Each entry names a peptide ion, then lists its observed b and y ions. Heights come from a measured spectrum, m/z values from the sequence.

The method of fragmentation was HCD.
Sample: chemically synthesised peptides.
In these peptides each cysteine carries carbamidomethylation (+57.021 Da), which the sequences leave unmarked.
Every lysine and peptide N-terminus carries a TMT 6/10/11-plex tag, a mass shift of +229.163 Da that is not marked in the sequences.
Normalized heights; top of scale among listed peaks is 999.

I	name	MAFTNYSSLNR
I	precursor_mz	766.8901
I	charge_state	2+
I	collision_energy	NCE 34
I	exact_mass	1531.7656
MZ;I;Annotation
175.12;669;y1+
289.16;90;y2+
361.21;999;b1+
402.25;80;y3+
432.25;709;b2+
489.28;100;y4+
576.31;140;y5+
579.32;490;b3+
680.36;290;b4+
739.37;160;y6+
794.41;639;b5+
853.42;200;y7+
954.46;360;y8+
957.47;300;b6+
1044.50;210;b7+
1101.53;410;y9+
1131.53;210;b8+
1172.57;739;y10+
1244.62;90;b9+
1358.66;260;b10+
$$$$

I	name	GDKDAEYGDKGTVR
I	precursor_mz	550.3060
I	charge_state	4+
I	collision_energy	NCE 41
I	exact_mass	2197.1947
MZ;I;Annotation
175.12;999;y1+
274.19;70;y2+
287.19;42;b1+
380.24;98;b3++
395.26;872;y5++
402.22;380;b2+
432.26;98;y4+
437.76;915;b4++
452.77;28;y6++
473.27;310;b5++
481.29;141;y7++
537.80;633;b6++
562.82;281;y8++
589.66;113;b10+++
599.67;155;y12+++
608.66;197;b11+++
619.33;84;b7++
627.34;127;y9++
642.35;155;b12+++
647.84;56;b8++
662.86;563;y10++
675.37;295;b13+++
705.35;563;b9++
720.37;141;y11++
874.50;42;b4+
961.56;28;y7+
1074.58;28;b6+
1124.63;56;y8+
$$$$

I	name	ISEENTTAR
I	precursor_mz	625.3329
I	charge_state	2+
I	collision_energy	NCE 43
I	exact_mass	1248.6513
MZ;I;Annotation
175.12;999;y1+
246.16;220;y2+
343.25;300;b1+
347.20;90;y3+
430.29;150;b2+
448.25;80;y4+
559.33;370;b3+
562.29;210;y5+
688.37;340;b4+
691.34;240;y6+
802.41;380;b5+
820.38;60;y7+
903.46;110;b6+
907.41;330;y8+
1004.51;90;b7+
$$$$

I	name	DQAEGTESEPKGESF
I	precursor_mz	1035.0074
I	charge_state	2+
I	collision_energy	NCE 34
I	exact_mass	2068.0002
MZ;I;Annotation
345.20;440;b1+
473.26;230;b2+
544.29;190;b3+
673.34;310;b4+
730.36;110;b5+
796.44;50;y5+
815.92;260;b11++
831.40;140;b6+
844.43;140;b12++
893.49;999;y6+
908.95;310;b13++
952.47;140;b14++
960.45;220;b7+
1022.54;80;y7+
1047.48;160;b8+
1109.57;200;y8+
1176.52;400;b9+
1238.61;50;y9+
1396.68;130;y11+
$$$$